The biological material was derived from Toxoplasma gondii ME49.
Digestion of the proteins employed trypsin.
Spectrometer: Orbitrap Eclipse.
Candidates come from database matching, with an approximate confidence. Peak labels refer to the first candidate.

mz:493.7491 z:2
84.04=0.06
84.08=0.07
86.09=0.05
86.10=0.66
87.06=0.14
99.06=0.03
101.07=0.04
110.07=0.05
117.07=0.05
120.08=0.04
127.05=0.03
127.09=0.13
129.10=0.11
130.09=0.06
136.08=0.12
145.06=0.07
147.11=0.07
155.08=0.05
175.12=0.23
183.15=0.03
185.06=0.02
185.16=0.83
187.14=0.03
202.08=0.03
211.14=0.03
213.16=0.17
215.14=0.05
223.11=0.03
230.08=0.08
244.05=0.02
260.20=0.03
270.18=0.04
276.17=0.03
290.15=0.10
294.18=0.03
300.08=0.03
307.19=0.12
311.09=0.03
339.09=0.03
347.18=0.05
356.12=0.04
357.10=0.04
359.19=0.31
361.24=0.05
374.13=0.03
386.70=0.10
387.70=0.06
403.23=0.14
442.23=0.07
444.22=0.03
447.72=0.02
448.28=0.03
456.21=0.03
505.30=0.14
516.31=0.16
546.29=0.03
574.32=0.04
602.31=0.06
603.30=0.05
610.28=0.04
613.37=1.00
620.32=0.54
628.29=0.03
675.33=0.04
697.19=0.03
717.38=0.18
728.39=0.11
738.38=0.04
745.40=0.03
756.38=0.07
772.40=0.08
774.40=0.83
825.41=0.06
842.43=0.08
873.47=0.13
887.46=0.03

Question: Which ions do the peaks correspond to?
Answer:
mz,ion
175.12,y1
290.15,y2
403.23,y3
516.31,y4
613.37,y5
307.19,y5++
728.39,y6
842.43,y7
145.06,b2
374.13,b4
825.41,y7-NH3
127.05,b2-H2O
356.12,b4-H2O
357.10,b4-NH3
117.07,a2
86.10,imm L/I
87.06,imm N

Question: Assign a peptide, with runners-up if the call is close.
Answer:
1. GSNDPLLDR | 99%

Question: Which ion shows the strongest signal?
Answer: That peak, m/z 613.37, is y5: the last 5 residues (PLLDR), charge 1+.

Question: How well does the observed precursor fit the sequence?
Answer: Expected m/z 493.7487; deviation +0.8 ppm.

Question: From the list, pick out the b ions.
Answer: b2 and b4.

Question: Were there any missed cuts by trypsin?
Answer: None.